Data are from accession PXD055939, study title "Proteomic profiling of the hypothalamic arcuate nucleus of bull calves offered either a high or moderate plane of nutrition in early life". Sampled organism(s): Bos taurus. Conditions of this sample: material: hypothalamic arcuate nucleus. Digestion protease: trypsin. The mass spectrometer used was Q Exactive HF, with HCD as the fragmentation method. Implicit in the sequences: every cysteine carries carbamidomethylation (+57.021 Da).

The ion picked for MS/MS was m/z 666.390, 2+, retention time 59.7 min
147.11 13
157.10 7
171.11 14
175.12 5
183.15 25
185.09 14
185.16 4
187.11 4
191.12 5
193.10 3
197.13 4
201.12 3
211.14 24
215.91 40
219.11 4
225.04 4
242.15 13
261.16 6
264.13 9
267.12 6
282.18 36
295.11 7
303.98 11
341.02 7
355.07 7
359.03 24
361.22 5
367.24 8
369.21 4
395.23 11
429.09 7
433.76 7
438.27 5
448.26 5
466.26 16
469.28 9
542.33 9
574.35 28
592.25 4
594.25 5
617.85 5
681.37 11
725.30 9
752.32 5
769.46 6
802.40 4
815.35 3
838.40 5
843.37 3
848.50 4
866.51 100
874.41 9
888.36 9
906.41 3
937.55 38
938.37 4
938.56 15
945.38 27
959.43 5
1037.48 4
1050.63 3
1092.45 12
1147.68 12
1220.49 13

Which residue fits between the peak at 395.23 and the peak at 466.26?
A gap of 71.03 fits alanine (A), residue mass 71.04.

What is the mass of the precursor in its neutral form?
1330.765 Da. Working: subtract the proton mass 1.00728 from the m/z, then multiply by 2.

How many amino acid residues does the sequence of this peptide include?
14 amino acid residues.

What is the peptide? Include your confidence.
PSPIAPGGLGPIQK
How sure: secure

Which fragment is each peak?
y1: 147.11
a2: 157.10
b2: 185.09
b3-H2O: 264.13
internal-PIA: 282.18
a4: 367.24
internal-SPIA: 369.21
b4: 395.23
y9++: 433.76
a5: 438.27
b5-H2O: 448.26
b5: 466.26
y10++: 469.28
y5: 542.33
y12++: 574.35
y13++: 617.85
y8: 769.46
y9: 866.51
y10: 937.55
y11: 1050.63
y12: 1147.68

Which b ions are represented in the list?
b2, b4 and b5.

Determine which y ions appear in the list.
y1, y5, y8, y9, y10, y11, y12 and y13.

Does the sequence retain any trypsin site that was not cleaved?
No, none.

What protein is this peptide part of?
T-complex 11 like 1 (TCP11L1, A0A3Q1LT06), residues 461 to 474.